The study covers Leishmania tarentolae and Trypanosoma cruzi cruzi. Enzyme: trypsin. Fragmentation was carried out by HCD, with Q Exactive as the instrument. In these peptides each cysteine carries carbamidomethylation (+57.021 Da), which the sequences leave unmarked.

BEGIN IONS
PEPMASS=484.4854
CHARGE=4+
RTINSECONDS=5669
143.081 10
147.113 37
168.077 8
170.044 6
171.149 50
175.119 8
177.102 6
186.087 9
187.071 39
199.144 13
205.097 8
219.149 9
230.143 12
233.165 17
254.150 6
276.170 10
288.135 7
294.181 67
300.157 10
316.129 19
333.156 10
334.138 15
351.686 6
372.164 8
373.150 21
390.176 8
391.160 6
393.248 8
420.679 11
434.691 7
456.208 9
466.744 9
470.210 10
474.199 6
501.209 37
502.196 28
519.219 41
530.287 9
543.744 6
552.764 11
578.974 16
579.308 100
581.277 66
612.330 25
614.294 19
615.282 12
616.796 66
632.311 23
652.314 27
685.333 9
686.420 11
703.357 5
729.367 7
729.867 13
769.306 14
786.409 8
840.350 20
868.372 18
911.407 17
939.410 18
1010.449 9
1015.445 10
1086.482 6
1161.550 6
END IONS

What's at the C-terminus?
K (lysine).

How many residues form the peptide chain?
Length: 18 residues.

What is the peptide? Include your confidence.
QGFGELAAGGDMDRHVFK 0.99

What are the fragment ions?
mz,ion
294.181,y2
616.796,y11++
581.277,y10++
519.219,b5
187.071,int. GE
501.209,b5-H2O
147.113,y1
502.196,b5-NH3
652.314,y12++
373.150,b4-NH3
316.129,b3-NH3
614.294,b6-H2O
334.138,int. FGE
615.282,b6-NH3
552.764,y9++
333.156,b3
300.157,int. GEL
143.081,int. AA
276.170,y2-H2O
186.087,b2
685.333,b7-H2O
466.744,y7++
393.248,y3
168.077,b2-H2O
372.164,b4-H2O
205.097,int. GF
390.176,b4
391.160,int. GFGE
177.102,int. GF-CO
1161.550,y10

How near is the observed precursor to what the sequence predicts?
The error is +1.0 ppm relative to the theoretical m/z of 484.4849.